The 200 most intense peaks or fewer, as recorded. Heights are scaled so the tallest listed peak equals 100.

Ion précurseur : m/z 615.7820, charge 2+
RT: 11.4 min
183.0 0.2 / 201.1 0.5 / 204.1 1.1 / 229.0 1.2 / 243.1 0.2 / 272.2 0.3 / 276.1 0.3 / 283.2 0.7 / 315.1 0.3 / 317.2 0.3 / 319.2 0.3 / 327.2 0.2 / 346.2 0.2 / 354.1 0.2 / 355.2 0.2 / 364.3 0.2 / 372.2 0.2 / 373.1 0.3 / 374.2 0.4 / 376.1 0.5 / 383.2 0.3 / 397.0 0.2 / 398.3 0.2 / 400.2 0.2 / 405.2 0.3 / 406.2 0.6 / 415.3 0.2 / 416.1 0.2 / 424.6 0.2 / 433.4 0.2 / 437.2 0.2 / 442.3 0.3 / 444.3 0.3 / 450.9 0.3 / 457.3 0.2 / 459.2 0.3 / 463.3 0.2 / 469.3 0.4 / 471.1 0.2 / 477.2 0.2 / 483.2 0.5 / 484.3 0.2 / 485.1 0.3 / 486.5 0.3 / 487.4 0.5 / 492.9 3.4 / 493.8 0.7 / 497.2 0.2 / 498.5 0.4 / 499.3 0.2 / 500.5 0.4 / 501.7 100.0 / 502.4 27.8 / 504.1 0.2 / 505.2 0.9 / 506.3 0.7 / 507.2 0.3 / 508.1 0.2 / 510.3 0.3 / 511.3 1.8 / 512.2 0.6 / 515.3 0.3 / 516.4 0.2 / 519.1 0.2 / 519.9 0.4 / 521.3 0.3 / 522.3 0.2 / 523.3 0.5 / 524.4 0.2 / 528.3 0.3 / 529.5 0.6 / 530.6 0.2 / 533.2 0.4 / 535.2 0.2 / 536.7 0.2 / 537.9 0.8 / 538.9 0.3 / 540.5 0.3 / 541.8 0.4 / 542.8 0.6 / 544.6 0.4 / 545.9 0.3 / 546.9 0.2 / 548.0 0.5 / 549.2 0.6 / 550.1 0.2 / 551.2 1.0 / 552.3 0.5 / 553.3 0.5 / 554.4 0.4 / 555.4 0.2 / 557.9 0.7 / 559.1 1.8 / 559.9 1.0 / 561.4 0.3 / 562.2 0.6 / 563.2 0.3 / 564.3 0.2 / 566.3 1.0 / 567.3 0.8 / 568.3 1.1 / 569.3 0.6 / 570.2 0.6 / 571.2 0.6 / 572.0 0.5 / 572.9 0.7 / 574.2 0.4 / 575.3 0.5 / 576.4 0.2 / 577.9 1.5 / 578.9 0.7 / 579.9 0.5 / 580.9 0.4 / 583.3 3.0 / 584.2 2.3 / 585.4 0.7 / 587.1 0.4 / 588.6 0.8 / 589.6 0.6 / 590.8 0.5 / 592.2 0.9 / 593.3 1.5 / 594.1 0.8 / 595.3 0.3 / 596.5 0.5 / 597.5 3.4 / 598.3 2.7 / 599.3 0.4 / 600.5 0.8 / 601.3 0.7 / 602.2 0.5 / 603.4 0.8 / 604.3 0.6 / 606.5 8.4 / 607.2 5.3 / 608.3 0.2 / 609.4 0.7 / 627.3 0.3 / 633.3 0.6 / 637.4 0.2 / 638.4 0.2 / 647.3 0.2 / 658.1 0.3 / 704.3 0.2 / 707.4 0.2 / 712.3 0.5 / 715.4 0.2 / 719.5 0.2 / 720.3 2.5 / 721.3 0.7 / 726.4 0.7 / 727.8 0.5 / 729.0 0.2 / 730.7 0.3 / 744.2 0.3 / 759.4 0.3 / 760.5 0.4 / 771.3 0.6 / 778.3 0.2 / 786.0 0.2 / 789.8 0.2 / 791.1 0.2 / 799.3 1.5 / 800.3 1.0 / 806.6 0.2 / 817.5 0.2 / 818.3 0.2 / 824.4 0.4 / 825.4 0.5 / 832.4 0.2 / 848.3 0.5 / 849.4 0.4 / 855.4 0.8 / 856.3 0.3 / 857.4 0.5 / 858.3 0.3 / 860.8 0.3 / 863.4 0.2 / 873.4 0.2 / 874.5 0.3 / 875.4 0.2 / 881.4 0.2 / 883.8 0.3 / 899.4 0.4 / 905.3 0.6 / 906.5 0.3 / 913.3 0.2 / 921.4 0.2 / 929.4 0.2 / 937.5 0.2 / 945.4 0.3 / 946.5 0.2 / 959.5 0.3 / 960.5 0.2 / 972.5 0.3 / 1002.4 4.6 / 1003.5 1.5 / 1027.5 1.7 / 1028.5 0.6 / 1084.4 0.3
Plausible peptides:
- LDPGQSQEGDGK (prob. 90%)
Mods: none
Elemental formula: C49H79N15O22
Backbone bonds with an ion: 3 of 11
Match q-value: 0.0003
Cleavage: one end was not made by the enzyme
Order taken from the database: L1-D2, P3-Q5, Q7-K12
Marked peaks:
m/z 501.7: y10^2+
m/z 606.5: parent-H2O^2+
m/z 1002.4: y10
m/z 492.9: y10-H2O^2+
m/z 598.3: b6
m/z 720.3: y7
m/z 1003.5: y10 isotope
m/z 721.3: y7 isotope
m/z 599.3: b6 isotope

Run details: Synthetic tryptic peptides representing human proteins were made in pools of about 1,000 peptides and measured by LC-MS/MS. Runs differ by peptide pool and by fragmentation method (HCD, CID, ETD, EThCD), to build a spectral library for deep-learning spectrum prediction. Sample details: run type: standard; material: synthetic tryptic peptide pool. Instrument: Orbitrap Fusion ETD (fragmentation by CID). Fragment tolerance: 0.5 m/z. Sample: chemically synthesised peptides.